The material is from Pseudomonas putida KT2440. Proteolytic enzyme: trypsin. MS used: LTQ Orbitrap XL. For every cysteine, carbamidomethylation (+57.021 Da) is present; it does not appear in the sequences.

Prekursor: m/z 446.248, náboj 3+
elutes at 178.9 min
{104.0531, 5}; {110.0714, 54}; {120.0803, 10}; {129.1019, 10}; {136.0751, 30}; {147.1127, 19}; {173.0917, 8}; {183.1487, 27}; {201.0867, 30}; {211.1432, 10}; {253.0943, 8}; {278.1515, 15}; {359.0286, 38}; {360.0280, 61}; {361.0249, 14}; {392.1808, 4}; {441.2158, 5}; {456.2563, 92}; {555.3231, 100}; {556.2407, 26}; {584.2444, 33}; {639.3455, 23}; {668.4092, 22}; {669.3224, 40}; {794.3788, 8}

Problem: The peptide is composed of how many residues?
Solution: The peptide is 11 residues long.

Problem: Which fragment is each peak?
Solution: 147.11 y1 +K, 278.15 y2 +M, 441.22 y3 +Y, 556.24 y4 +D, 669.32 y5 +L, 456.26 b4, 555.32 b5 +V, 668.41 b6 +I, 129.10 y1-H2O, 392.18 internal LDY, 104.05 immonium M, 136.08 immonium Y

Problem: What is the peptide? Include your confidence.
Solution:
  ARLDVILDYMK	0.99